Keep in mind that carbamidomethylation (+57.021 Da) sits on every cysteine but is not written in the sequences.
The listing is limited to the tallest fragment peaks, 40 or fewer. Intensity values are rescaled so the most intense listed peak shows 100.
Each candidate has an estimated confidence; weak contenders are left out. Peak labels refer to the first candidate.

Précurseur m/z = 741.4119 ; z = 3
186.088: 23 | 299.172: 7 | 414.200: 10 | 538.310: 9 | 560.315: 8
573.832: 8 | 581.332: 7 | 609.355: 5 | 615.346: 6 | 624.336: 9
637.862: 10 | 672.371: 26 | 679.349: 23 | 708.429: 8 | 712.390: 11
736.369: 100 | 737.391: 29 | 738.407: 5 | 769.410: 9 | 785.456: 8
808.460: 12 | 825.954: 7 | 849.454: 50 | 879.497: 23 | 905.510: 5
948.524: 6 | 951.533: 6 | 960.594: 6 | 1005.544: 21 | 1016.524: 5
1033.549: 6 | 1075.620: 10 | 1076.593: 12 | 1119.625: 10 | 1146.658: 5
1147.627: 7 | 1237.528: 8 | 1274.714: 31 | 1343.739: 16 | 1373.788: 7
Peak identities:
b2 186.09
b3 299.17
b4 414.20
y7-64 615.35
b6 624.34
y15^2 672.37
y7 679.35
y8 736.37
y9-64 785.46
b8 808.46
y9 849.45
b9 879.50
y10 948.52
y11 1005.54
b11 1075.62
b12 1146.66
y13 1147.63
b14 1274.71
y15 1343.74
b15 1373.79
ID: GQIDPIIAAPVAAGVLGGSM[+15.9949]LGAK
Match confidence: 0.99
Error: -0.1 ppm | Bonds covered: 13 of 23 | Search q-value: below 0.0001 | From protein: Probable membrane transporter protein (FEAC_19270, A0A0D8FVP8) | Residues the ladder does not order: G1-Q2, P5-I6, I7-A8, P10-V11, G18-K24

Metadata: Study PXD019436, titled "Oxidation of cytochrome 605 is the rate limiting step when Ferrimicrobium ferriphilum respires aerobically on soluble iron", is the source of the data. The sample originates from Ferrimicrobium acidiphilum DSM 19497. Experimental condition: strain: DSM 19497; material: cells. The protein sample was treated with trypsin for digestion. Spectra were acquired by HCD fragmentation; the instrument was Orbitrap Fusion.